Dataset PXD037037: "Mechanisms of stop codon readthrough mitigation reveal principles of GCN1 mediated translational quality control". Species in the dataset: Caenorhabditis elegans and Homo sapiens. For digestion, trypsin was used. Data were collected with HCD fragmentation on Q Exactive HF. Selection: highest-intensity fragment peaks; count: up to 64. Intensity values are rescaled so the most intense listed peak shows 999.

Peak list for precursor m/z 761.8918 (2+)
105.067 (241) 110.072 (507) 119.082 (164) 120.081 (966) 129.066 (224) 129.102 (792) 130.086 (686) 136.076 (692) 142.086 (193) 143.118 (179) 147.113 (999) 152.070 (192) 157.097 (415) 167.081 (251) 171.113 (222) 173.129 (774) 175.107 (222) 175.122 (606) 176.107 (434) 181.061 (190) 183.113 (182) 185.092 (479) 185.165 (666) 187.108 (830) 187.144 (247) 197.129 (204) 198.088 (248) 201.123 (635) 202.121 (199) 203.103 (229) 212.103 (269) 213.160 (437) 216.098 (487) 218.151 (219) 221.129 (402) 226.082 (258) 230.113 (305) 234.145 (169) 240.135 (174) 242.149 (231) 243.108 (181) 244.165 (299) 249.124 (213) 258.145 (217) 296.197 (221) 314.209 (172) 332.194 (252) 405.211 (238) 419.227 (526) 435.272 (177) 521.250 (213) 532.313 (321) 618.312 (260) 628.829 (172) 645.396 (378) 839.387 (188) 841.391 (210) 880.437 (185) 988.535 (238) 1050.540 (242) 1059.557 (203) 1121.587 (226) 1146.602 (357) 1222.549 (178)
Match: FTQSADEVLLSGQK, firm
Calculated monoisotopic mass: 1521.7675 Da
Precursor mass error: +1.0 ppm
Intensity explained: 32%
Bonds covered: 8 of 13
Source protein: PX domain-containing protein (snx-6, D9PTP5)
Protein positions: 262-275
Organism: Caenorhabditis elegans
Residues whose order the peaks leave open: F1-T2, S4-A5, D6-V8, G12-Q13
Identified fragments: {"immonium F": 120.081, "y1-H2O": 129.102, "y1-NH3": 130.086, "y1": 147.113, "a2": 221.129, "b2": 249.124, "y2-NH3": 258.145, "internal LLS-H2O": 296.197, "internal LLS": 314.209, "y3": 332.194, "y4": 419.227, "y5": 532.313, "y12-H2O++": 628.829, "y6": 645.396, "y9": 988.535, "y11": 1146.602}